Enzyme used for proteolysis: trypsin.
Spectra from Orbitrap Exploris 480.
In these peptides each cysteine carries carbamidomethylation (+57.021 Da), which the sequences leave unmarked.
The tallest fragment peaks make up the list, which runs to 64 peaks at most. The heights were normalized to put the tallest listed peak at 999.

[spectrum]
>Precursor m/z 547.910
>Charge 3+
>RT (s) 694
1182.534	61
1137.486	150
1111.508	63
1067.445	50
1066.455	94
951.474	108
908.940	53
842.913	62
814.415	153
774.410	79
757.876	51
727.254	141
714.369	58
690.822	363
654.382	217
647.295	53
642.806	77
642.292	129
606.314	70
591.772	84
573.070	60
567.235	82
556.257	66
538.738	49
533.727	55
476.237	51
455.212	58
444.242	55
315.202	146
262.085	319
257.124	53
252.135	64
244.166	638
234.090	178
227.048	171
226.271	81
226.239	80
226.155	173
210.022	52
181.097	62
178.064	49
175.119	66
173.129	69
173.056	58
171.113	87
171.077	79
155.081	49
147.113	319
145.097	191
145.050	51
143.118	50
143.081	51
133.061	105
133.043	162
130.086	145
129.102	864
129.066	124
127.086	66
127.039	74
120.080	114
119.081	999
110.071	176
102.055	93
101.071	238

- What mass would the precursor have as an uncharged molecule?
  Applying (m/z − 1.00728) × 3 yields 1640.708 Da.

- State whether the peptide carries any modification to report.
  No, nothing to report.

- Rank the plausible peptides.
    TCPTACHCPLEAPK | firm

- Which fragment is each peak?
  147.113 is y1 +K | 244.166 is y2 +P | 315.202 is y3 +A | 444.242 is y4 +E | 654.382 is y6 +PL | 814.415 is y7 +C | 951.474 is y8 +H | 476.237 is y8++ | 1111.508 is y9 +C | 556.257 is y9++ | 1182.534 is y10 +A | 591.772 is y10++ | 642.292 is y11++ +T | 690.822 is y12++ +P | 262.085 is b2 +TC | 129.102 is y1-H2O | 130.086 is y1-NH3 | 226.155 is y2-H2O | 234.090 is a2 | 567.235 is internal PTACH | 102.055 is immonium E | 110.071 is immonium H | 133.043 is immonium C(cam)

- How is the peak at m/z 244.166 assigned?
  Assignment for m/z 244.166: y2, i.e. the last 2 residues (PK), charge 1+.

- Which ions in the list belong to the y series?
  y1, y2, y3, y4, y6, y7, y8, y9, y10, y11 and y12.